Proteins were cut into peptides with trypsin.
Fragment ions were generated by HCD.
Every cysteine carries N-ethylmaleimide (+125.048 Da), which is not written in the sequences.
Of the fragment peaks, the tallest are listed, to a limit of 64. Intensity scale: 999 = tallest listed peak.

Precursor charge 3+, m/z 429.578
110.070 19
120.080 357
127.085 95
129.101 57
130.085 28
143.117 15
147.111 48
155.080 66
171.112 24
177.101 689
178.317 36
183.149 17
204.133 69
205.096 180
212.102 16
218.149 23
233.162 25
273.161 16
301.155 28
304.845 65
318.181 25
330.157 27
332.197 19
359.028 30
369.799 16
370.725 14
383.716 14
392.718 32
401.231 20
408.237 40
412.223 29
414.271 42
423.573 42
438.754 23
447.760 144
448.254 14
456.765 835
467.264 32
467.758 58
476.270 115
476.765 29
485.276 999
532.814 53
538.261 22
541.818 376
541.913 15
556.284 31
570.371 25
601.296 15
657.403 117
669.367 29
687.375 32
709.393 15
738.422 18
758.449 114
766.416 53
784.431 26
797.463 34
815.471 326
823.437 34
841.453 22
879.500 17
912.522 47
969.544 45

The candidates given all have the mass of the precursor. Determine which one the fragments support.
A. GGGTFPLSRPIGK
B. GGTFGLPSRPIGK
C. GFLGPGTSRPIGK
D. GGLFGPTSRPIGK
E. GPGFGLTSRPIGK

Which one? C, GFLGPGTSRPIGK.

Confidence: 99%
Peaks accounted for: 120.080 -> Imm-F, 127.085 -> internal GP-28, 129.101 -> y1-18, 130.085 -> y1-17, 143.117 -> internal LG-28, 147.111 -> y1, 155.080 -> internal GP, 171.112 -> internal LG, 177.101 -> a2, 204.133 -> y2, 205.096 -> b2, 212.102 -> internal GPG, 318.181 -> b3, 370.725 -> y7-18^2, 408.237 -> y8^2, 414.271 -> y4, 423.573 -> parent-18^3, 447.760 -> y9-18^2, 448.254 -> y9-17^2, 456.765 -> y9^2, 476.270 -> y10-18^2, 476.765 -> y10-17^2, 485.276 -> y10^2, 532.814 -> y11-18^2, 541.818 -> y11^2, 570.371 -> y5, 657.403 -> y6, 758.449 -> y7, 797.463 -> y8-18, 815.471 -> y8, 912.522 -> y9, 969.544 -> y10